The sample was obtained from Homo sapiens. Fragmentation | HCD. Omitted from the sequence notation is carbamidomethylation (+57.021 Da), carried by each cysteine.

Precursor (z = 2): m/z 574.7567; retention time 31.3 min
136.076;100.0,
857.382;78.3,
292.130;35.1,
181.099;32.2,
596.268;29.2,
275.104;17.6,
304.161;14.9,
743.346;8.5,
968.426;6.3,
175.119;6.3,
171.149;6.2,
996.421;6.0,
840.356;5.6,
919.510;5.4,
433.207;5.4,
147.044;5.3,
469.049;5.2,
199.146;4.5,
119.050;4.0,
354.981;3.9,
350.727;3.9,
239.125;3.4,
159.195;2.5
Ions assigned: y1 = 175.119; y2 = 304.161; y3 = 433.207; y4 = 596.268; y5 = 743.346; y6 = 857.382; b2 = 292.130; y6-NH3 = 840.356; y7-NH3 = 968.426; b2-NH3 = 275.104; immonium Y = 136.076
Peptide call: YQNFYEER (99%)
Protein: Ral GTPase-activating protein subunit alpha-1 (RALGAPA1, Q6GYQ0)
Organism: Homo sapiens
Stretches of unproven order: Y1-Q2